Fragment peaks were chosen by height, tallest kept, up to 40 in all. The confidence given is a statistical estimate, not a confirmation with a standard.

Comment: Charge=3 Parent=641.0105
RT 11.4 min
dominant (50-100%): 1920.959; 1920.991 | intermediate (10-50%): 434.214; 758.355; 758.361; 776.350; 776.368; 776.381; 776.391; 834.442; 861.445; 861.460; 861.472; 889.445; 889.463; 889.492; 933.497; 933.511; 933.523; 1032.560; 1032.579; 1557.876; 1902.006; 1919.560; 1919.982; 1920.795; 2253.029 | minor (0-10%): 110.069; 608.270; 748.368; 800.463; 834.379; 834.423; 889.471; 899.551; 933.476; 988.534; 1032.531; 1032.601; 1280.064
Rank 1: NRYPASSLVVVRSKTED [highly likely]
Modifications: none | Elemental formula: C82H137N25O28 | Theoretical neutral mass: 1920.0065 Da | Explained intensity: 24% | Protein's organism: Homo sapiens | Order taken from the database: N1-Y3, P4-S7, V11-K14, T15-D17
Ion assignments:
* 834.42 = y7
* 933.50 = y8
* 1032.56 = y9
* 434.21 = b3
* 776.37 = b7
* 889.45 = b8
* 988.53 = b9
* 1557.88 = b14
* 758.36 = b7-H2O
* 748.37 = a7

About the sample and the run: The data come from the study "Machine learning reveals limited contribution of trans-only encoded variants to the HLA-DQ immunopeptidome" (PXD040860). The sample analysed here came from Homo sapiens. Conditions of this sample: run type: fraction series; strain: IHW09052; material: HLA-homozygous B lymphoblastoid cells; medium: RPMI with 15% fetal bovine serum and sodium pyruvate; extract: HLA-DQ-bound peptides (SPVL3 antibody affinity eluate); fraction: RP-HPLC fraction 19. Protease digestion: not performed. The instrument in this experiment was TripleTOF 5600.